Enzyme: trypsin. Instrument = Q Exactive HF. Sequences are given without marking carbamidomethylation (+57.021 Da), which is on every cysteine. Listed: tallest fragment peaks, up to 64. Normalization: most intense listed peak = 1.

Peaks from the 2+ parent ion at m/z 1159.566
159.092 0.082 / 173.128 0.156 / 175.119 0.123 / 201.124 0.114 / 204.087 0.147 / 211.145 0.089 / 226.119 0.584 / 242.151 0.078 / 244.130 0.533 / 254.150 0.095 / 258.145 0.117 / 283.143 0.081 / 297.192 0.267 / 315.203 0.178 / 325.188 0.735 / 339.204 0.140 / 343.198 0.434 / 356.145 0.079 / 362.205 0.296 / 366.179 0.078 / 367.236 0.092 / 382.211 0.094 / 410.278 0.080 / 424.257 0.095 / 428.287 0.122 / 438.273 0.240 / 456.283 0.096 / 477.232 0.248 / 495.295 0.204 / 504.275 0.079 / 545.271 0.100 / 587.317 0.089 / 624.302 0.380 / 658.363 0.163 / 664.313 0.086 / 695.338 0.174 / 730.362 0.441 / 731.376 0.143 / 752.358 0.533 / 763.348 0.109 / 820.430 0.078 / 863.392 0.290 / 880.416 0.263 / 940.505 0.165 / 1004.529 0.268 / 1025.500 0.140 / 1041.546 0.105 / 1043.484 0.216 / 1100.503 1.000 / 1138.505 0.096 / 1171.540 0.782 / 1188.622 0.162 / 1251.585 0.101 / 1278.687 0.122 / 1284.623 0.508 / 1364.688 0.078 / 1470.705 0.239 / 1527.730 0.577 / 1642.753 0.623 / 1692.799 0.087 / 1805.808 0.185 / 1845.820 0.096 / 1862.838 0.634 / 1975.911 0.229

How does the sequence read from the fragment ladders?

Precursor (2+) at m/z 1159.566: neutral mass 2317.117 Da.

Start at 19.018 (water plus a proton) and follow the y series from the C-terminus:
y? 362.205: +343.187 = an unresolved gap
y? 477.232: +115.027 = D
y? 624.302: +147.070 = F
y? 695.338: +71.036 = A
y? 752.358: +57.020 = G
y? 880.416: +128.058 = Q
y? 1043.484: +163.068 = Y
y? 1100.503: +57.019 = G
y? 1171.540: +71.037 = A
y? 1284.623: +113.083 = L/I
y? 1470.705: +186.082 = W
y? 1527.730: +57.025 = G
y? 1642.753: +115.023 = a gap consistent with D
y? 1805.808: +163.055 = Y
y? 1862.838: +57.030 = G
y? 1975.911: +113.073 = L/I
Step from the last y ion to MH+: 342.21 = an unresolved gap

b fragments, read from the N-terminus, starting with one proton (1.007):
b? 244.130: +243.123 = a mass that would fit D + K, or R + S
b? 343.198: +99.068 = V
b? 456.283: +113.085 = L/I

Combined: (243.123 Da)VLGY(115.023 Da)GWLAGYQGAFD(343.187 Da). These steps give only the mass of each gap. L = Leu or Ile.

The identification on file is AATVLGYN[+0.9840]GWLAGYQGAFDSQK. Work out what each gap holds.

243.123 Da is AAT, whose residues add up to 243.122.
115.023 Da is N[+0.9840], whose residues add up to 115.027.
343.187 Da is SQK, whose residues add up to 343.186.
Its calculated mass is 2317.102 Da, and the precursor gives 2317.117.

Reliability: 99%
Assignments: {"immonium W": 159.092, "TV-CO internal": 173.128, "TV internal": 201.124, "b3-H2O": 226.119, "LAG internal": 242.151, "b3": 244.130, "y2-NH3": 258.145, "a4": 315.203, "b4-H2O": 325.188, "b4": 343.198, "y3": 362.205, "a5": 428.287, "b5-H2O": 438.273, "b5": 456.283, "y4": 477.232, "b6-H2O": 495.295, "y5": 624.302, "b7-H2O": 658.363, "y6": 695.338, "y7": 752.358, "y8-NH3": 863.392, "y8": 880.416, "y9": 1043.484, "y10": 1100.503, "y11": 1171.540, "y12": 1284.623, "y13": 1470.705, "y14": 1527.730, "y15": 1642.753, "y16": 1805.808, "y17-NH3": 1845.820, "y17": 1862.838, "y18": 1975.911}